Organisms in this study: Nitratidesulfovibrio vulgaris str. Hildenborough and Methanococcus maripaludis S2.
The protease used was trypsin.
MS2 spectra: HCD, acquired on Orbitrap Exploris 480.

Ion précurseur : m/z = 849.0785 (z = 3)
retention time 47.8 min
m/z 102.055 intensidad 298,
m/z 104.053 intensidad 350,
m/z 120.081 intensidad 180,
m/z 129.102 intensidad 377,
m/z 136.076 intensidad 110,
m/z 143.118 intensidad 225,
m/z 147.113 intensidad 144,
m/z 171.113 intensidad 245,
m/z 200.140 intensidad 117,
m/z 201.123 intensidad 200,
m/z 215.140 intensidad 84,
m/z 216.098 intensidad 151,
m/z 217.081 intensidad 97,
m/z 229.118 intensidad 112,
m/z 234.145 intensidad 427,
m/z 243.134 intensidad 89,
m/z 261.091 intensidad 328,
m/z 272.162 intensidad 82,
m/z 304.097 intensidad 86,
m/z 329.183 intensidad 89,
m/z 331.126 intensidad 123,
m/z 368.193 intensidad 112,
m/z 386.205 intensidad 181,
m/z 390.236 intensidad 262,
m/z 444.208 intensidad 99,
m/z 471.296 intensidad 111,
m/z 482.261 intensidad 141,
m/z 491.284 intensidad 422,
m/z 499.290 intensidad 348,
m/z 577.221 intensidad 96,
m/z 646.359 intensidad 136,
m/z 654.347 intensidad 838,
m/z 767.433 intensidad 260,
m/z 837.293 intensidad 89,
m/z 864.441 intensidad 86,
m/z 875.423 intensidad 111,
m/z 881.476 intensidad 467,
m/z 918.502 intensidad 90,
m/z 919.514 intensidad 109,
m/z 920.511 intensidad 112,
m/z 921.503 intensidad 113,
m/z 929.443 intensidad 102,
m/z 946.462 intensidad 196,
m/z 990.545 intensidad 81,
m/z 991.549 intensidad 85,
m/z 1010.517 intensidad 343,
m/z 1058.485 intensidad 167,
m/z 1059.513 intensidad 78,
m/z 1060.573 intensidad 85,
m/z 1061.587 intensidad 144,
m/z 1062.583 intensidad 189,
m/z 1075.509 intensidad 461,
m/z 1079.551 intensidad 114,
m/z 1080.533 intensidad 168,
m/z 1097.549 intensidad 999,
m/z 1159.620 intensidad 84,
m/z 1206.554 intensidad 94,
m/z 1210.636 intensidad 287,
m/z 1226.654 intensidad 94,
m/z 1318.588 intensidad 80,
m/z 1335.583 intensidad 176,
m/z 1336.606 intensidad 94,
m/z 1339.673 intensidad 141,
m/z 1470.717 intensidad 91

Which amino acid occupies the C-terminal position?
Residue: lysine (K).

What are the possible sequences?
AVTNIFNDAEMEISENIYTGVSK (prob. 0.99)

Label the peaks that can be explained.
1097.549 [y(10)], 654.347 [y(6)], 881.476 [y(8)], 1075.509 [b(10)], 234.145 [y(2)], 491.284 [y(5)], 129.102 [y(1)-H2O], 104.053 [imm M], 499.290 [b(5)], 1010.517 [y(9)], 261.091 [internal EM], 102.055 [imm E], 1210.636 [y(11)], 390.236 [y(4)], 767.433 [y(7)], 171.113 [b(2)], 143.118 [a(2)], 201.123 [internal VT], 946.462 [b(9)], 386.205 [b(4)], 120.081 [imm F], 1335.583 [b(12)], 1058.485 [b(10)-NH3], 216.098 [internal TN], 147.113 [y(1)], 1339.673 [y(12)], 482.261 [b(5)-NH3], 646.359 [b(6)], 331.126 [internal SEN], 1079.551 [y(10)-H2O], 368.193 [b(4)-H2O], 875.423 [b(8)], 471.296 [a(5)], 136.076 [imm Y], 929.443 [b(9)-NH3], 444.208 [internal ISEN], 217.081 [internal SE], 1206.554 [b(11)], 1470.717 [y(13)], 243.134 [internal EI], 329.183 [internal TNI], 864.441 [y(8)-NH3], 215.140 [internal EI-CO], 272.162 [b(3)]

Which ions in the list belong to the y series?
y1, y2, y4, y5, y6, y7, y8, y9, y10, y11, y12 and y13.

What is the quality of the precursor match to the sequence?
The calculated m/z comes out at 849.0757, for an error of +3.3 ppm.

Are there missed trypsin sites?
The peptide contains none.